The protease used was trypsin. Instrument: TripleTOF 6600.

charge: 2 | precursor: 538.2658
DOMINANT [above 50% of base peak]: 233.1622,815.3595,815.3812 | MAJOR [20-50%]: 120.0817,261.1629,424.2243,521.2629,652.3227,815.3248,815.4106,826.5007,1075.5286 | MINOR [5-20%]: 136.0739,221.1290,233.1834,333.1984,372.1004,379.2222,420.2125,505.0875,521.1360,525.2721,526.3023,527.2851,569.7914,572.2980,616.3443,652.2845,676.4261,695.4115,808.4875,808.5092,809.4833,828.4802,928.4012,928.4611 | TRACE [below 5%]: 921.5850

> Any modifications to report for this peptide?
Negative.

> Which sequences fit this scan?
FIYMTSGTR
Estimated probability: 99%

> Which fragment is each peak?
120.08: imm(F), 136.07: imm(Y), 233.16: a2, 261.16: b2, 333.20: y3, 420.21: y4, 424.22: b3, 521.26: y5, 652.32: y6, 815.38: y7, 928.46: y8, 1075.53: precursor

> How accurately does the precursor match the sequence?
+0.2 ppm, based on a calculated m/z of 538.2657.

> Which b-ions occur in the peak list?
b2 and b3.